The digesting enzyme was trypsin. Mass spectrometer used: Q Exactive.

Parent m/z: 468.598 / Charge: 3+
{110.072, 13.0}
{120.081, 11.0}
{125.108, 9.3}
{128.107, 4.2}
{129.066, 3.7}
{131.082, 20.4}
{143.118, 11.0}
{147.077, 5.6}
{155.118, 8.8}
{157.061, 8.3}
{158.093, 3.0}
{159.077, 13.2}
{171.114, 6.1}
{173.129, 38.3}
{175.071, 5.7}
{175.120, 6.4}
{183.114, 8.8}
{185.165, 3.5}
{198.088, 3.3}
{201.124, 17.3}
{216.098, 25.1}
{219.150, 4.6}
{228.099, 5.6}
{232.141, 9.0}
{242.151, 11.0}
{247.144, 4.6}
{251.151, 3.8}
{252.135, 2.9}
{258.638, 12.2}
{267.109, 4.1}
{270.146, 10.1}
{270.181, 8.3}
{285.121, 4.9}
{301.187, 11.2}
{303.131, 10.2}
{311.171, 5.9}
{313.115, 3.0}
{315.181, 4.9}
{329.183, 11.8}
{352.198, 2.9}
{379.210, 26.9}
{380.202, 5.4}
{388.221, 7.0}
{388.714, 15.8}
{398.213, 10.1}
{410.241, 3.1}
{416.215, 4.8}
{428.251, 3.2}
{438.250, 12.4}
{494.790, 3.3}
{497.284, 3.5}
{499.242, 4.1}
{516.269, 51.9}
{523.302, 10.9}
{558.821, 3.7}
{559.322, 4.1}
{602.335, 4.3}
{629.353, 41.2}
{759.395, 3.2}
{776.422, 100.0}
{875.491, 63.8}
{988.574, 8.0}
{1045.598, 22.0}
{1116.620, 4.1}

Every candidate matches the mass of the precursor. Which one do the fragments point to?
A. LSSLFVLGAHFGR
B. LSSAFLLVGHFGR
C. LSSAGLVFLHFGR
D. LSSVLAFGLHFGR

It's C: LSSAGLVFLHFGR. Totals of matched b and y ions: 9 for A, 11 for B, 19 for C and 11 for D.

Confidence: 99%
Fragment assignments: 110.07 is imm H, 120.08 is imm F, 129.07 is int(AG), 131.08 is int(SA-CO), 143.12 is int(GL-CO), 147.08 is int(SS-CO), 157.06 is int(SS-H2O), 158.09 is y(1)-NH3, 159.08 is int(SA), 171.11 is int(GL), 173.13 is a(2), 175.07 is int(SS), 175.12 is y(1), 183.11 is b(2)-H2O, 198.09 is int(SAG-H2O), 201.12 is b(2), 216.10 is int(SAG), 219.15 is int(VF-CO), 232.14 is y(2), 242.15 is int(AGL), 247.14 is int(VF), 251.15 is int(LH), 258.64 is y(4)^2, 270.15 is b(3)-H2O, 270.18 is int(GLV), 303.13 is int(SSAG), 315.18 is y(5)^2, 329.18 is int(SAGL), 379.21 is y(3), 380.20 is y(6)-NH3^2, 388.22 is a(5), 388.71 is y(6)^2, 416.22 is b(5), 438.25 is y(7)^2, 494.79 is y(8)^2, 499.24 is y(4)-NH3, 516.27 is y(4), 523.30 is y(9)^2, 558.82 is y(10)^2, 559.32 is y(10)^2 iso1, 602.34 is y(11)^2, 629.35 is y(5), 759.40 is y(6)-NH3, 776.42 is y(6), 875.49 is y(7), 988.57 is y(8), 1045.60 is y(9)